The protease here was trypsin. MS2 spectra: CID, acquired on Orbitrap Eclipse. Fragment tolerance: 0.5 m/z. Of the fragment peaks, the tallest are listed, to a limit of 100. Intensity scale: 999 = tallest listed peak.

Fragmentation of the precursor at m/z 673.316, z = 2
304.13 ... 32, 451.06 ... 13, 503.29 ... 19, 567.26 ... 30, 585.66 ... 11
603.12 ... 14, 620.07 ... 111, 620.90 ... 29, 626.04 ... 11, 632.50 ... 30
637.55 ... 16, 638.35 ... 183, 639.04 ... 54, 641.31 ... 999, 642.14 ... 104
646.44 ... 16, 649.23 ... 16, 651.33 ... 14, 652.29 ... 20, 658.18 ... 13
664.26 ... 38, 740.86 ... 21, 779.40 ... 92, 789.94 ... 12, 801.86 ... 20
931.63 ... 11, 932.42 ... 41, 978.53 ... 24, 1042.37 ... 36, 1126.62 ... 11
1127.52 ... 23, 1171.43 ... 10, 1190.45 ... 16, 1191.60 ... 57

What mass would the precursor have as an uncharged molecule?
From (m/z − 1.00728) × 2 we get 1344.617 Da.

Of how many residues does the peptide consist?
Peptide length = 9 residues.

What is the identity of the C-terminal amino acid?
Arginine (R).

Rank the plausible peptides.
[+304.2071]-M[+15.9949]DASSTEER
Estimated confidence: almost certain

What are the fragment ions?
304.13 y2; 567.26 b2; 620.07 b3-H2O; 620.90 b3-H2O M+1; 638.35 b3; 664.26 precursor-H2O++; 779.40 y7; 1042.37 b7

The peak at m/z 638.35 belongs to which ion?
Ion: b3. m/z: 638.35. Corresponds to the first 3 residues (MDA), charge 1+.

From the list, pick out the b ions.
b2, b3 and b7.

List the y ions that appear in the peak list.
y2 and y7.